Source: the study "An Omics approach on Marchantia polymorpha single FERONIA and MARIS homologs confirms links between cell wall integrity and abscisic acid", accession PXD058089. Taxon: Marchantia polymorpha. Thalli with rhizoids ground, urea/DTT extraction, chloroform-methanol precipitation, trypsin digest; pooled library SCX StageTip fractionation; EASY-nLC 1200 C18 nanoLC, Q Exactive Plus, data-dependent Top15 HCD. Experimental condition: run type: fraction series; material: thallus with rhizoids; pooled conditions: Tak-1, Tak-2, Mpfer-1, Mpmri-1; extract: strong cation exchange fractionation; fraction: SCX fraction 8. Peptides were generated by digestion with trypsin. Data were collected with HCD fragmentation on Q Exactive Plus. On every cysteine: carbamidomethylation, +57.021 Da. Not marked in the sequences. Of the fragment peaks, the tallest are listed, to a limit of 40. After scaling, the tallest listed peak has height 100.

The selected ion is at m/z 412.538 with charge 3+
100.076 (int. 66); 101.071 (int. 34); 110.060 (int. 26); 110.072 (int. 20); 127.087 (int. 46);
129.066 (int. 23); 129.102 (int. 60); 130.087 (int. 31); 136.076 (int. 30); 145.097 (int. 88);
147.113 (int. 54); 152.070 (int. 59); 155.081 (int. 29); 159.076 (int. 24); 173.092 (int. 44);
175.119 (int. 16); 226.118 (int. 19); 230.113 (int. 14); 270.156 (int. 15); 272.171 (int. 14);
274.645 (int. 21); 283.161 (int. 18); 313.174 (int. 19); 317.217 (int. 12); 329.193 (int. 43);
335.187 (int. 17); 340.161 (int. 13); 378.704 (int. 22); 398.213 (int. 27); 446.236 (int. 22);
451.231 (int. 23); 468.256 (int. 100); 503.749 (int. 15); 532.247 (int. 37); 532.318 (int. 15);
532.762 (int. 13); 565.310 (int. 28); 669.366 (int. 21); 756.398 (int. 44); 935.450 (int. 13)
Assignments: no ion series assigned
Peptide: not identified
Observed mass: 1234.592 Da